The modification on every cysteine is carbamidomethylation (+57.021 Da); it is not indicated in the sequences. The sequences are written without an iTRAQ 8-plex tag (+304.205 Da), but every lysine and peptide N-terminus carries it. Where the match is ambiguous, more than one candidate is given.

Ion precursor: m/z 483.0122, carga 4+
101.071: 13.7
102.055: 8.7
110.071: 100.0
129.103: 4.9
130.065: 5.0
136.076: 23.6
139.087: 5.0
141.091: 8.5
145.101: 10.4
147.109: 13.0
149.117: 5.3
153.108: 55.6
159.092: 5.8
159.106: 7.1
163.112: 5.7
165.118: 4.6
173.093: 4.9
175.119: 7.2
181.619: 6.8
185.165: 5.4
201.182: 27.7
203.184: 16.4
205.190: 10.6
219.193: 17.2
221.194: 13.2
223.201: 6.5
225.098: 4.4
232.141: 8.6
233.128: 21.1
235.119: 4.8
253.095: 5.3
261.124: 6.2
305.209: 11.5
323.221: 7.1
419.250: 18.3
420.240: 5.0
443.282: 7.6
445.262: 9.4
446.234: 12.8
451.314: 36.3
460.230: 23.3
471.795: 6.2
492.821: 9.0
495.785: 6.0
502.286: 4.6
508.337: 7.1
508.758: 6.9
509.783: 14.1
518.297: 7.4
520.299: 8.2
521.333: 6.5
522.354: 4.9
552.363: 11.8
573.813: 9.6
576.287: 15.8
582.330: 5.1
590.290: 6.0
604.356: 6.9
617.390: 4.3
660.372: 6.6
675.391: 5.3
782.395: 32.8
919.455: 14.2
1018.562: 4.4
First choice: NTFDHPYPTTK (confidence 99%)
Modifications: only the fixed ones
Precursor mass error: -2.9 ppm
Bond coverage: 8 of 10
Neutral mass: 1928.020 Da
Stretches of unproven order: F3-D4, P8-T9
Peak identities: 110.071: immonium H, 136.076: immonium Y, 305.209: cleaved tag, 419.250: b1, 451.314: y1, 460.230: b5^2, 502.286: b2-H2O, 508.758: b6^2, 520.299: b2, 552.363: y2, 590.290: b7^2, 782.395: b4, 919.455: b5

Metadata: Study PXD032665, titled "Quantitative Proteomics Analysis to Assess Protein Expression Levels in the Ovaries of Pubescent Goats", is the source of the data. Origin (species): Capra hircus. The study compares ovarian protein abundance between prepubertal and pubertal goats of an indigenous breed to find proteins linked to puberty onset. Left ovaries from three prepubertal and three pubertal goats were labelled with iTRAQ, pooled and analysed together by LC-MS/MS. Proteins were cut into peptides with trypsin. MS used: Q Exactive HF.